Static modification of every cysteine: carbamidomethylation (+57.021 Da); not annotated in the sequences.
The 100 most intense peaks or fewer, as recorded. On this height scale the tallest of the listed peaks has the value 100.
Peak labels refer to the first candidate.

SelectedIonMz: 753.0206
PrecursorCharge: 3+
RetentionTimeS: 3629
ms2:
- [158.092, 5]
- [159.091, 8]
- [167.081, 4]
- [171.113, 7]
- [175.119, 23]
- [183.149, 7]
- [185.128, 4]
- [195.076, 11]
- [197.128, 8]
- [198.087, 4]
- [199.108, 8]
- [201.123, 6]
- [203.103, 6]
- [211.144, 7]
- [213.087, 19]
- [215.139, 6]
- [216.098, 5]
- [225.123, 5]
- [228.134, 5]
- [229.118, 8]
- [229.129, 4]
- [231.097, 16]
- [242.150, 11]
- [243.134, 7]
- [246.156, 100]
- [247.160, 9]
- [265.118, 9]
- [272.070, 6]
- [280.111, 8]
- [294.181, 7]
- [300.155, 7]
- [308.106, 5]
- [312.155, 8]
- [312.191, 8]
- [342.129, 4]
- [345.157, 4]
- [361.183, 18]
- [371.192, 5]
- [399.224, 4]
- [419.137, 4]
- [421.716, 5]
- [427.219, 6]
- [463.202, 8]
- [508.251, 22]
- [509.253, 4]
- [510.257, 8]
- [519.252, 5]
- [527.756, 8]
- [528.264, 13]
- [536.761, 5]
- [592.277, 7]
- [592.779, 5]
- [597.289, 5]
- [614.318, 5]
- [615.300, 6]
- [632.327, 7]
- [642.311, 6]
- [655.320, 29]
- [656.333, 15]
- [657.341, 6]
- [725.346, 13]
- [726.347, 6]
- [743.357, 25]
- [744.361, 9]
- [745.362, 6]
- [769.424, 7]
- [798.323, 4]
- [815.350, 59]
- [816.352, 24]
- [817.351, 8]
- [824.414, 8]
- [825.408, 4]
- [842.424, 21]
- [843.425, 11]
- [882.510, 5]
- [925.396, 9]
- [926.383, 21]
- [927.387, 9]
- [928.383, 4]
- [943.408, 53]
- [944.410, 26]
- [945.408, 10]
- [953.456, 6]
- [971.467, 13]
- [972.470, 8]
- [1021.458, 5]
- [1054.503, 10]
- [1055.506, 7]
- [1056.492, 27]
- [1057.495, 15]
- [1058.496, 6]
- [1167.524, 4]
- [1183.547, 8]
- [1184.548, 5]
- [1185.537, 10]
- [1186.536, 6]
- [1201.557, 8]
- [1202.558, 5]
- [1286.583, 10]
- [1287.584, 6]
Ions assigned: y1-NH3 = 158.092, a2 = 171.113, y1 = 175.119, PI-CO internal = 183.149, SQ-H2O internal = 198.087, b2 = 199.108, IS internal = 201.123, ET-CO internal = 203.103, PI internal = 211.144, ET-H2O internal = 213.087, EI-CO internal = 215.139, SQ internal = 216.098, EI-H2O internal = 225.123, QV internal = 228.134, VE internal = 229.118, y2-NH3 = 229.129, ET internal = 231.097, IQ internal = 242.150, EI internal = 243.134, y2 = 246.156, y2 isotope = 247.160, CF-CO internal = 280.111, b3-H2O = 294.181, CF internal = 308.106, b3 = 312.191, y3 = 361.183, EIQ internal = 371.192, b4 = 399.224, PISE internal = 427.219, y7-H2O++ = 463.202, y4 = 508.251, y4 isotope = 509.253, b5-H2O = 510.257, b5 = 528.264, b6-H2O = 597.289, b6 = 615.300, PISESQ internal = 642.311, y5 = 655.320, b7-H2O = 725.346, b7-H2O isotope = 726.347, b7 = 743.357, b7 isotope = 744.361, b7 2nd isotope = 745.362, y6-NH3 = 798.323, y6 = 815.350, y6 isotope = 816.352, y6 2nd isotope = 817.351, b8-H2O = 824.414, b8 = 842.424, b8 isotope = 843.425, y7-H2O = 925.396, y7-NH3 = 926.383, y7-NH3 isotope = 927.387, y7-NH3 2nd isotope = 928.383, y7 = 943.408, y7 isotope = 944.410, y7 2nd isotope = 945.408, b9-H2O = 953.456, b9 = 971.467, b9 isotope = 972.470, y17-NH3++ = 1021.458, b10-H2O = 1054.503, b10-H2O isotope = 1055.506, y8 = 1056.492, y8 isotope = 1057.495, y8 2nd isotope = 1058.496, y9-H2O = 1167.524, b11-H2O = 1183.547, b11-H2O isotope = 1184.548, y9 = 1185.537, y9 isotope = 1186.536, b11 = 1201.557, b11 isotope = 1202.558, y10 = 1286.583, y10 isotope = 1287.584
Sequences that fit:
- TPISESQVETEIQCFFDAR: firm, 98%
Monoisotopic mass: 2256.0369 Da
Error: +1.4 ppm
Bond coverage: 17 of 18
Protein match: Phosphoenolpyruvate-protein phosphotransferase (ptsI, B6EJR1)
Protein positions: 29-47
Stretches of unproven order: T1-P2

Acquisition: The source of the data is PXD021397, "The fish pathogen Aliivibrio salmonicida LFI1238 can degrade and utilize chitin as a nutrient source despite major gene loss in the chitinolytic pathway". Organism of origin: Aliivibrio salmonicida LFI1238. Conditions of this sample: strain: LFI1238; medium: minimal medium with 1% beta-chitin as sole carbon source; time: mid-exponential phase. The digest was prepared with trypsin. MS instrument: Q Exactive | fragmentation: HCD.